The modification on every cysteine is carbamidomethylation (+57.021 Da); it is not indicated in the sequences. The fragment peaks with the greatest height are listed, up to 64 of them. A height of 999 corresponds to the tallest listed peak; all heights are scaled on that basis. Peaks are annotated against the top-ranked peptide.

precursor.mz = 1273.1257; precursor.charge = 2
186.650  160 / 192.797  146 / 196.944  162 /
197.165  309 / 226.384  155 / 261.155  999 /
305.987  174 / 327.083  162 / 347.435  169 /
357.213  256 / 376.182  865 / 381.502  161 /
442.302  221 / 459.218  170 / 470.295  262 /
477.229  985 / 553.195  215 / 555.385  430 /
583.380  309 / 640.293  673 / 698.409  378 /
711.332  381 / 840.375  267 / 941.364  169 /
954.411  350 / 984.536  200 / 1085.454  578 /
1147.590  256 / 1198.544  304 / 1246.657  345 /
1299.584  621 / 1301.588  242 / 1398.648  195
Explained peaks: 261.155 is y3, 376.182 is y4, 477.229 is y5, 640.293 is y6, 711.332 is y7, 840.375 is y8, 954.411 is y9, 1085.454 is y10, 1198.544 is y11, 1299.584 is y12, 1398.648 is y13, 357.213 is b3, 470.295 is b4, 583.380 is b5, 698.409 is b6, 984.536 is b9, 1147.590 is b10, 1246.657 is b11, 459.218 is y5-H2O, 442.302 is a4, 555.385 is a5
ID: KIDLLDASQYVTIMNEAYTN(+0.98)GGK
ID confidence: 99%
Modified residues: deamidation on N20
Intensity explained: 80%
Cleavages seen: 16 of 22
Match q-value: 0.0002
Protein: SusC-like TonB-dependent receptor (Fjoh_1560, A5FJN2)
Position in protein: 251-273
Organism: Flavobacterium johnsoniae
Observed mass: 2544.237 Da

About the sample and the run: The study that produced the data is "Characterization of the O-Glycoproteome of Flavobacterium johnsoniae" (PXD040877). Sampled organism(s): Flavobacterium johnsoniae UW101. Conditions of this sample: strain: UW101; extract: SDS-PAGE gel bands, trypsin digest. The digest was prepared with trypsin. The instrument was Orbitrap Fusion Lumos.